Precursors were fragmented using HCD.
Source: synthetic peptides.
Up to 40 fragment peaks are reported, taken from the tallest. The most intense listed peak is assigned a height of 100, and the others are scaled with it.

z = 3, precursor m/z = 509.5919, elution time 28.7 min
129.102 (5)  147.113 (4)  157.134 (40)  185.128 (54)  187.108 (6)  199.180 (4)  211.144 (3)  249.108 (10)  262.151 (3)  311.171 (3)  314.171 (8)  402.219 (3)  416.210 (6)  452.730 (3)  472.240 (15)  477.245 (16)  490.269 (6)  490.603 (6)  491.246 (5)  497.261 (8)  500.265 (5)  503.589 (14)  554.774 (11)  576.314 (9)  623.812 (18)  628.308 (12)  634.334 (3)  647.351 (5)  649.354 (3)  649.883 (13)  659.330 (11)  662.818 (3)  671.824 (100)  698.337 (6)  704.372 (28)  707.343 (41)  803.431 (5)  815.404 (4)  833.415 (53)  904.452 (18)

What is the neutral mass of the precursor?
Take the m/z, subtract 1.00728, multiply what remains by 3, and you get 1525.754 Da.

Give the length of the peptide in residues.
Number of residues: 14.

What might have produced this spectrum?
LASFDSSGKLVC[+57.0215]SR (prob. 99%)

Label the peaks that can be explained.
157.134 a2, 185.128 b2, 262.151 y2, 497.261 y9++, 503.589 parent-H2O+++, 554.774 y10++, 628.308 y11++, 634.334 y5, 662.818 y12-H2O++, 671.824 y12++, 698.337 y13-H2O++, 707.343 y13++

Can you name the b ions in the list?
b2.

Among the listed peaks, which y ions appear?
y2, y5, y9, y10, y11, y12 and y13.